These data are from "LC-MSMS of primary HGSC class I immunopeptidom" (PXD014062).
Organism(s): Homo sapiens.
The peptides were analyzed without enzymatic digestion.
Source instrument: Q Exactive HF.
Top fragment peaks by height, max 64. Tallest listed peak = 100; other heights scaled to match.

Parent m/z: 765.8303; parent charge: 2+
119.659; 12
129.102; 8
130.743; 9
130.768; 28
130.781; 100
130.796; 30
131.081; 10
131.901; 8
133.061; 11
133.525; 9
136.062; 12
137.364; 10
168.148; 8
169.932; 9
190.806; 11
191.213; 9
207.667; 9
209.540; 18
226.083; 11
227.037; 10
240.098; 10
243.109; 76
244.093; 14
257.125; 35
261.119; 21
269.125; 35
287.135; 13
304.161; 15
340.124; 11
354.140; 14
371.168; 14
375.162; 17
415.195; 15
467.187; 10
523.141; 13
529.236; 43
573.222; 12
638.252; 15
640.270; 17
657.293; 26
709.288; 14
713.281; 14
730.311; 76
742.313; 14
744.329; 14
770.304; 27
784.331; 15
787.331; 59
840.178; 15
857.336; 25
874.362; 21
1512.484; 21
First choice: ASQQNQSGPSGNNQN (confidence 0.99)
PTMs: none | Calculated monoisotopic mass: 1529.6455 Da | Mass error: +0.4 ppm | Share of listed intensity explained: 54% | Bonds covered: 9 of 14 | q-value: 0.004 | Neutral mass: 1529.646 Da | Residues whose order the peaks leave open: A1-Q3, P9-N12
Fragment matches:
y2-18	243.11
y7	730.31
y8	787.33
b5	529.24
QQ internal	257.13
b3-18	269.13
y8-17	770.30
b6	657.29
y9-17	857.34
y2	261.12
y9	874.36
b6-17	640.27
y3	375.16
b4	415.20
b7	744.33
y2-17	244.09
y7-17	713.28
QQN internal	371.17
b3	287.14
y1	133.06
a2	131.08